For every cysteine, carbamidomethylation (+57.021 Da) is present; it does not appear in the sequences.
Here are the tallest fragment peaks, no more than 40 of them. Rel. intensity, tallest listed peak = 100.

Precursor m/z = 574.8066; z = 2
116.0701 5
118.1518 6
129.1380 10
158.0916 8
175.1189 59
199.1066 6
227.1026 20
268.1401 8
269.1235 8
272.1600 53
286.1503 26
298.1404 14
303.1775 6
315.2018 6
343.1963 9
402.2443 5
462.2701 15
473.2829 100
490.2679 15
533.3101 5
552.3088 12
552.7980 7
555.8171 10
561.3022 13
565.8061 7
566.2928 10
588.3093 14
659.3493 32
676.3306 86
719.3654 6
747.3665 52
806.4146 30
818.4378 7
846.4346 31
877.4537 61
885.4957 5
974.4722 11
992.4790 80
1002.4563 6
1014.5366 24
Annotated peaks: 129.1380 a1; 158.0916 y1-NH3; 175.1189 y1; 272.1600 b2; 286.1503 y2-NH3; 303.1775 y2; 315.2018 a3; 343.1963 b3; 402.2443 y3; 462.2701 a4; 473.2829 y4; 490.2679 b4; 533.3101 a5; 561.3022 b5; 565.8061 p-H2O^2; 566.2928 p-NH3^2; 588.3093 y5; 659.3493 y6; 676.3306 b6; 747.3665 b7; 806.4146 y7; 818.4378 a8; 846.4346 b8; 877.4537 y8; 974.4722 y9-H2O; 992.4790 y9
Best candidate: K(me2)DAFADAVQR
Estimated confidence: 0.50
Alternative assignments: (me2)-KDAFADAVQR (0.40)
Too few site-determining ions to place the modification firmly.
Species: Mus musculus; Precursor neutral mass: 1147.599 Da

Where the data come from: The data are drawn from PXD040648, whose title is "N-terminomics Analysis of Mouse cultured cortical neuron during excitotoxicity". Species: Mus musculus. The sample: strain: C57BL/6; material: primary cortical neurons (embryonic, 7 days in vitro); medium: neurobasal medium with B27; extract: N-terminal peptide enrichment (TAILS); fraction: fraction 2. enzyme=trypsin. Acquired on LTQ Orbitrap with HCD.